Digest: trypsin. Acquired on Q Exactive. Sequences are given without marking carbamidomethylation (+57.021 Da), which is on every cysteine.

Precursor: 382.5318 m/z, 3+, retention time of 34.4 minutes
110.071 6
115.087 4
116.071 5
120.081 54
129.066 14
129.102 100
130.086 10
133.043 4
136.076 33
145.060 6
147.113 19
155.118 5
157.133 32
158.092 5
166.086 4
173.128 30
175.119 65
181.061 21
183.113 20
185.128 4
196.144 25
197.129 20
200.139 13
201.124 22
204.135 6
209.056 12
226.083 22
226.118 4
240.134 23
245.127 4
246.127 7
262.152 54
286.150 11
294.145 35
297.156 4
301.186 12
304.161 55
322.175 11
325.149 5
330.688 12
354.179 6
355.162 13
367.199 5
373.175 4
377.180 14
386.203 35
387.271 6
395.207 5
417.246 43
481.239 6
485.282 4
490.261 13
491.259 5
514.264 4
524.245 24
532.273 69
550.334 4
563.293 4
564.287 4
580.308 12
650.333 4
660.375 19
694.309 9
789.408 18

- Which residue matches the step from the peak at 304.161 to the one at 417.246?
  The observed gap, 113.085, agrees with the residue mass of leucine or isoleucine (L/I), 113.084.

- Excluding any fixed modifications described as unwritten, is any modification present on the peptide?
  No, nothing to report.

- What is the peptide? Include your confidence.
  - ENIEKDIER | 99%

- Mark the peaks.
  175.119 -> y1; 304.161 -> y2; 417.246 -> y3; 532.273 -> y4; 660.375 -> y5; 330.688 -> y5(2+); 789.408 -> y6; 395.207 -> y6(2+); 158.092 -> y1-17; 286.150 -> y2-18; 514.264 -> y4-18; 322.175 -> y5-17(2+); 386.203 -> y6-18(2+); 226.083 -> b2-18; 355.162 -> int EKD-18; 373.175 -> int EKD